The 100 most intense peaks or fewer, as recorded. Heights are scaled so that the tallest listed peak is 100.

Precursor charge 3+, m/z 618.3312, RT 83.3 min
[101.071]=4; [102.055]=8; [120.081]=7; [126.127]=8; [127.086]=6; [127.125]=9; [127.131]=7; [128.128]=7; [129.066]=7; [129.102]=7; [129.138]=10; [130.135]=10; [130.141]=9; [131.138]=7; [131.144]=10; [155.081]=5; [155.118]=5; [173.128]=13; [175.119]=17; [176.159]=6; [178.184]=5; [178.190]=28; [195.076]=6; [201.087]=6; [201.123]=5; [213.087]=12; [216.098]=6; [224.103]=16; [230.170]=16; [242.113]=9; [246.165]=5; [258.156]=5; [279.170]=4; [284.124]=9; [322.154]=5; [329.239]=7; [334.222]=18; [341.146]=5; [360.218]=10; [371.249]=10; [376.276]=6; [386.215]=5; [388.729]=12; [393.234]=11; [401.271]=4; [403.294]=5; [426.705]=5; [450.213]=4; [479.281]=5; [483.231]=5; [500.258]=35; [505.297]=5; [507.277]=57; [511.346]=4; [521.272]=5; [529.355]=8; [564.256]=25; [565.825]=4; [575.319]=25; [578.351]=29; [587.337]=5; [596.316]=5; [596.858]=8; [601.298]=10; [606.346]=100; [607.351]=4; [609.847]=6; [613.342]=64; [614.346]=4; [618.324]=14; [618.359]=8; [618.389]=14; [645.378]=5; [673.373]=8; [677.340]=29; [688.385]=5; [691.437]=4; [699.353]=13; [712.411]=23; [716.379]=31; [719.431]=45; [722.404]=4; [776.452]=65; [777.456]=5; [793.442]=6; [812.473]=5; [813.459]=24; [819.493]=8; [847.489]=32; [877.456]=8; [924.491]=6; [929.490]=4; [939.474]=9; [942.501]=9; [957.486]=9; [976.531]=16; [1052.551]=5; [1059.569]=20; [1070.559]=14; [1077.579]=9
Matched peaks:
- y1 +R, 175.119
- y2 +M[+15.9949], 322.154
- y3 +Q, 450.213
- y4 +N, 564.256
- y5 +L, 677.340
- y7 +TV, 877.456
- b1 +[+229.1629]-Y, 393.234
- b2 +N, 507.277
- b3 +V, 606.346
- b4 +L, 719.431
- b5 +G, 776.452
- b6 +A, 847.489
- b7 +E, 976.531
- b8 +T, 1077.579
- y2-64, 258.156
- y3-64, 386.215
- y4-64, 500.258
- y5-64, 613.342
- y6-64, 712.411
- y7-64, 813.459
- y8-64, 942.501
- y10-64, 1070.559
- b8-18, 1059.569
- a2, 479.281
- a3, 578.351
- a4, 691.437
- a6, 819.493
- int. GA, 129.066
- int. TV-28, 173.128
- int. AE, 201.087
- int. TV, 201.123
- imm. Q, 101.071
- imm. E, 102.055
- whole tag, 230.170
- reporter, 126.127
- reporter, 127.125
- reporter, 127.131
- reporter, 128.128
- reporter, 129.138
- reporter, 130.135
- reporter, 130.141
- reporter, 131.138
- reporter, 131.144
- b3 M+1, 607.351
- y5-64 M+1, 614.346
- b5 M+1, 777.456
Putative peptide: [+229.1629]-YNVLGAETVLNQM[+15.9949]R - very high, 99%
Modifications: a TMT 6/10/11-plex tag on the N-terminus and oxidation on M13; Formula: C77[13C]4H134N21[15N]O25S; Calculated monoisotopic mass: 1851.9716 Da; Neutral mass: 1851.972 Da; Order taken from the database: none

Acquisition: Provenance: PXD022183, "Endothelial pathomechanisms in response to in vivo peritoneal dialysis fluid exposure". Species of origin: Homo sapiens. Proteins were subjected to digestion with trypsin. Fragmentation: HCD; instrument: Q Exactive.